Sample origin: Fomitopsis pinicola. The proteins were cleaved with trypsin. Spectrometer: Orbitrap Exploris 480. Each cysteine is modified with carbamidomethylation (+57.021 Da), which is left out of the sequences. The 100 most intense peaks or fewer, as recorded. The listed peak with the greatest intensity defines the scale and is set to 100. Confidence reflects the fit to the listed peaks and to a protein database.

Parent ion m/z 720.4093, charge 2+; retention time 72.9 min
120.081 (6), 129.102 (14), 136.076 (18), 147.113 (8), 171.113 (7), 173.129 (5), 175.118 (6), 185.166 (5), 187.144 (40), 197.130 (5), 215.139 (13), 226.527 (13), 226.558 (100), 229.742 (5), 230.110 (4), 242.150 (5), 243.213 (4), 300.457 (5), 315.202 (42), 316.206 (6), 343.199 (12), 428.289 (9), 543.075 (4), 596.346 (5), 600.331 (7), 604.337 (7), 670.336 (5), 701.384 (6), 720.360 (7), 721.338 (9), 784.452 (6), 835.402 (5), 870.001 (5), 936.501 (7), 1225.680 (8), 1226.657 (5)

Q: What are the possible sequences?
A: TIQEALQEVIPAK (confidence 99%)

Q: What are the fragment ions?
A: 147.11: y1, 315.20: y3, 428.29: y4, 784.45: y7, 1225.68: y11, 215.14: b2, 343.20: b3, 129.10: y1-H2O, 604.34: y11-H2O²⁺, 197.13: b2-H2O, 187.14: a2, 316.21: y3 13C

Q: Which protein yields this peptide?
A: Citrate synthase (FOMPIDRAFT_1044595, S8EPS7, Fomitopsis schrenkii), residues 27 to 39.

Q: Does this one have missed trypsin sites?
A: Zero missed sites.

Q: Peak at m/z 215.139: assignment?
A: You are looking at b2 at m/z 215.139, which corresponds to the first 2 residues (TI), charge 1+.

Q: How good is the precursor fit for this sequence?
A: The theoretical value, m/z 720.4088, yields a relative error of +0.6 ppm.